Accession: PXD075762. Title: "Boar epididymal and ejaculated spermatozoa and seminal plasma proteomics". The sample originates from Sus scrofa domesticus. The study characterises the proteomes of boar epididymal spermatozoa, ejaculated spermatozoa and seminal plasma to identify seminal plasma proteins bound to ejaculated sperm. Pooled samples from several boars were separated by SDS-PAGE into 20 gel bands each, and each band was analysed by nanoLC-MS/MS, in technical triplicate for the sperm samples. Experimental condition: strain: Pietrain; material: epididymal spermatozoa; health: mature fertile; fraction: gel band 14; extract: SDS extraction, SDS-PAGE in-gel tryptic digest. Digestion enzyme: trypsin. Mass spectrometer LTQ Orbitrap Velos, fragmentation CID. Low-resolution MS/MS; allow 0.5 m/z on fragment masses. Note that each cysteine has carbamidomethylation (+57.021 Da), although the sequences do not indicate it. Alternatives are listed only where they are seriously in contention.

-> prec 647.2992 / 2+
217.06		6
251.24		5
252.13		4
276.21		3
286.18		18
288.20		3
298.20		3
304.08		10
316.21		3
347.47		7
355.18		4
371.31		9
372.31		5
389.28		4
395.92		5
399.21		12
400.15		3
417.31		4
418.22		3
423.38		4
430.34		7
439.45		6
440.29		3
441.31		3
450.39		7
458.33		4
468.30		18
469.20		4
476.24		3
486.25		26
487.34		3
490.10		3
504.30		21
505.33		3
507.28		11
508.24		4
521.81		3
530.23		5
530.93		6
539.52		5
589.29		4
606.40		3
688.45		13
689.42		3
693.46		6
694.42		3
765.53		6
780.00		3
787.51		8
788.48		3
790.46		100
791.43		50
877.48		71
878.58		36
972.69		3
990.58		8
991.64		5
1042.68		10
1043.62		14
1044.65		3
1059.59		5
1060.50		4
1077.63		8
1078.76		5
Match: TN[Deamidated]SLSPWCATR, 95%
Chemical formula: C54H84N16O19S
Calculated monoisotopic mass: 1292.5819 Da
Precursor error: +1.5 ppm
Backbone bonds with an ion: 6 of 10
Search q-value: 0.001
Protein: Epididymal sperm-binding protein 1 (ELSPBP1, Q7YR83)
Residues: 46-56
Species: Sus scrofa
Precursor neutral mass: 1292.584 Da
Residues whose order the peaks leave open: T1-N2, C8-R11
Assignments: y6 at 790.46 | y7 at 877.48 | y6 isotope at 791.43 | y7 isotope at 878.58 | b5-18 at 486.25 | b5 at 504.30 | b3-18 at 286.18 | b4-18 at 399.21 | y4 at 507.28 | b3 at 304.08 | y9 at 1077.63 | b7 at 787.51 | y8 at 990.58 | y5 at 693.46 | y8 isotope at 991.64 | y9 isotope at 1078.76 | y9-18 at 1059.59 | b4 at 417.31 | a4 at 389.28 | y4 isotope at 508.24 | b5 isotope at 505.33 | y5 isotope at 694.42 | b4-18 isotope at 400.15 | b7 isotope at 788.48